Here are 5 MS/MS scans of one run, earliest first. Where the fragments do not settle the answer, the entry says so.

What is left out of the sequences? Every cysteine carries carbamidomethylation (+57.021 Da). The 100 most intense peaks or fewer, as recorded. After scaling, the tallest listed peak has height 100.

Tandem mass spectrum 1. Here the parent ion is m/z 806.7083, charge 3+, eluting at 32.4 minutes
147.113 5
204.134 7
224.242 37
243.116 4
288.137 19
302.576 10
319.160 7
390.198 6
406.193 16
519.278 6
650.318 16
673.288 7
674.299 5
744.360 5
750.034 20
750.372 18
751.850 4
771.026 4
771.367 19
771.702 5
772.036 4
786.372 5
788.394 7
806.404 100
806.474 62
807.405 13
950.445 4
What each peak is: none made
ID: unknown

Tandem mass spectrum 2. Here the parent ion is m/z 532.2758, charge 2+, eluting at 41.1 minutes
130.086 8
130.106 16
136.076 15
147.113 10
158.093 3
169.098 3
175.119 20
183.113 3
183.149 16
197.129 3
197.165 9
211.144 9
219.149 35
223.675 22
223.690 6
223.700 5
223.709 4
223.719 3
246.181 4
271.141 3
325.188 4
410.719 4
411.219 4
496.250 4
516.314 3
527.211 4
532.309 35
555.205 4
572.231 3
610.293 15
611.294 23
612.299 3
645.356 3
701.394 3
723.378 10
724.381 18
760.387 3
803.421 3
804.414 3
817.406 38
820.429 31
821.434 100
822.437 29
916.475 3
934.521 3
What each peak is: 147.113 -> y1 +K, 246.181 -> y2 +V, 516.314 -> y5 +NGV, 645.356 -> y6 +E, 760.387 -> y7 +D, 817.406 -> y8 +G, 916.475 -> y9 +V, 130.086 -> y1-NH3, 219.149 -> a2, 271.141 -> int(NGV)
ID: FVGDENGVVK
Probability correct: 0.98
Next best: none in contention

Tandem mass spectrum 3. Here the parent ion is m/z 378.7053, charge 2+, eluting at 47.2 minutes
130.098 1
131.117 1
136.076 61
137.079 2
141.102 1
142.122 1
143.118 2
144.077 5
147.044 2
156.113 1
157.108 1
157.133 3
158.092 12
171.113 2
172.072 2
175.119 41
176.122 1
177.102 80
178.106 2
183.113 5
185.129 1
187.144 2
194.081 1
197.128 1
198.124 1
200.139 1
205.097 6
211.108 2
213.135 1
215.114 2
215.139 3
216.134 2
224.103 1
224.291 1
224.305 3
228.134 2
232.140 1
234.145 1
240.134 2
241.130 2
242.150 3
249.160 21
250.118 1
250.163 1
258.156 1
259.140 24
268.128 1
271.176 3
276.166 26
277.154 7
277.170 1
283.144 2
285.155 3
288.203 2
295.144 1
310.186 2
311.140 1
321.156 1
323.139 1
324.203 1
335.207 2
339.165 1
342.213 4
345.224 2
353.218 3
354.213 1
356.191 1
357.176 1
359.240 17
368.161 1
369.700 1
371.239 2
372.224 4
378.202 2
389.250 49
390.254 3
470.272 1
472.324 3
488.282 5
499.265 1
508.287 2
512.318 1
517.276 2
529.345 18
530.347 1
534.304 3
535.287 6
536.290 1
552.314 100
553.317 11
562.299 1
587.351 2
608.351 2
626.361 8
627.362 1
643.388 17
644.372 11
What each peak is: none made
ID: no peptide assigned
A peptide near this m/z would explain some peaks: LNGIALR [z=2] - 175.119 -> y1, 228.134 -> b2, 285.155 -> b3, 288.203 -> y2, 359.240 -> y3, 472.324 -> y4, 529.345 -> y5, 643.388 -> y6

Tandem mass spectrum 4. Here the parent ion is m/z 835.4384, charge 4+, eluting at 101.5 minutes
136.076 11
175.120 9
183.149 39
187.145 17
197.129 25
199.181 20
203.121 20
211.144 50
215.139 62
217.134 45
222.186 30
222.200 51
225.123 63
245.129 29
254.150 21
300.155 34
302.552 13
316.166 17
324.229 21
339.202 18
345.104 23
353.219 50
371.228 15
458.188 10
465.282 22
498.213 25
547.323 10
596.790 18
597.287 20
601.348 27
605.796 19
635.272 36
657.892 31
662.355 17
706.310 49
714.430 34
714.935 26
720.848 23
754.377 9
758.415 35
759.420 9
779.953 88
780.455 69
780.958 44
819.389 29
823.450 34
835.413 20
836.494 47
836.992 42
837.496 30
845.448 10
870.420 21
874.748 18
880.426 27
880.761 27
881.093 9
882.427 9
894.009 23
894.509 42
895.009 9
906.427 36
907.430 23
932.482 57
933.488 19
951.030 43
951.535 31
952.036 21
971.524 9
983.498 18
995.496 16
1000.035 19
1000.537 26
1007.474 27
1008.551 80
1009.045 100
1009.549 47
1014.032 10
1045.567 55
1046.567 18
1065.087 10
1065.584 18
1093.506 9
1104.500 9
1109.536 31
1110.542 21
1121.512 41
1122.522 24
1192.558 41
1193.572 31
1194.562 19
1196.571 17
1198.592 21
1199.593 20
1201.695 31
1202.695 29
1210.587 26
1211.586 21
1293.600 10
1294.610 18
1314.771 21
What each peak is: none made
ID: not identified

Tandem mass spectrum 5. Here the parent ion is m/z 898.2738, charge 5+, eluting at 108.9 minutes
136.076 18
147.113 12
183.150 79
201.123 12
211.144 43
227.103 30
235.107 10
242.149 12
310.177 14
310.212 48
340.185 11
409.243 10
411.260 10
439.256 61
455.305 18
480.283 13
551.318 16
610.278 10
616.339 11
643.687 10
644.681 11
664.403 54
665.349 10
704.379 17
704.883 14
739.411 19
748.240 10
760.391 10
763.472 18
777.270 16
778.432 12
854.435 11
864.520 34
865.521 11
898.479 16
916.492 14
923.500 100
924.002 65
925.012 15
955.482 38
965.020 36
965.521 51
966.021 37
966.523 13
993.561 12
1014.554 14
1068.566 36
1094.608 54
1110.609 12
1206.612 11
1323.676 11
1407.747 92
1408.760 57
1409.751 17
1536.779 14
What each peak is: none made
ID: not identified

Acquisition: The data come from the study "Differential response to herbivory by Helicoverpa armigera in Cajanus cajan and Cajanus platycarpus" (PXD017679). Sample: Cajanus cajan. Sample conditions: material: leaf. Digestion: trypsin. MS used: Q Exactive HF.